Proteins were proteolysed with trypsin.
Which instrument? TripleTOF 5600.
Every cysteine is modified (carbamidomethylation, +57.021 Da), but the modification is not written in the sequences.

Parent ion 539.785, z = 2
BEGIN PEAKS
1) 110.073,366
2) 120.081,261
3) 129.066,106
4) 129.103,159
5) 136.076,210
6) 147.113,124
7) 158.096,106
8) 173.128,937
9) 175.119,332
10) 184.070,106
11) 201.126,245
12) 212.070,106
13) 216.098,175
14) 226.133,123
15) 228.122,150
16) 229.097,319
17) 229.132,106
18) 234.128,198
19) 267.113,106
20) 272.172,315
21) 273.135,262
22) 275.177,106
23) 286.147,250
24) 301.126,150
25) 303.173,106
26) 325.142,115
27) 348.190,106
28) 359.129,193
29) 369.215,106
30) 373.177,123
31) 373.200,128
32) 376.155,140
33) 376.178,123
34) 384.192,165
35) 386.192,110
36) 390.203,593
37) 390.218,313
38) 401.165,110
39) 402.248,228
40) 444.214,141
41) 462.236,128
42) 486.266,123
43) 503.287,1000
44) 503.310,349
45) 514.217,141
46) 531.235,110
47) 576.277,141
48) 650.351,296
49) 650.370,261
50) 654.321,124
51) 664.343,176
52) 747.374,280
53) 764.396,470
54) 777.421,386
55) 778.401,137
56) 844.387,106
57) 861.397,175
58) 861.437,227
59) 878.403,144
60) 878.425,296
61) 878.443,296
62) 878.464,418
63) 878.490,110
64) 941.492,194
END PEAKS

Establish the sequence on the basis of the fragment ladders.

Taking the precursor at m/z 539.785 with its charge of 2+, we get a neutral mass of 1077.555 Da.

The y-ion series, read from the C-terminus, with a start of 19.018 (water plus a proton):
y1 175.119: +156.101 = R
y2 303.173: +128.054 = Q
y3 390.203: +87.030 = S
y4 503.287: +113.084 = L/I
y5 650.370: +147.083 = F
y6 764.396: +114.026 = N
y7 878.443: +114.047 = N
Spacing between the final y ion and MH+: 200.12 = a gap that could be L/I + S, or T + V

The b ions, taken from the N-terminus, build up from a proton (1.007):
b2 201.126: +200.119 = a gap that could be L/I + S, or T + V
b? 576.277: +375.151 = a gap that this step does not resolve

Reading, N- to C-terminus: [200.119 Da]NNFLSQR (unresolved stretches are given as masses). Any L could be I.

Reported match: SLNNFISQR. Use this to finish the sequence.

SL weighs 200.116, for the gap of 200.119.
Calculated mass 1077.557 Da; observed 1077.555 Da.

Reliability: 0.99
Fragment annotation:
ion	m/z
immonium F	120.081
a2	173.128
y1	175.119
b2	201.126
y2-NH3	286.147
y2	303.173
internal FIS	348.190
y3-NH3	373.177
y3	390.203
internal NFIS	462.236
y4-NH3	486.266
y4	503.287
b5	576.277
y5	650.370
y6-NH3	747.374
y6	764.396
y7-NH3	861.437
y7	878.443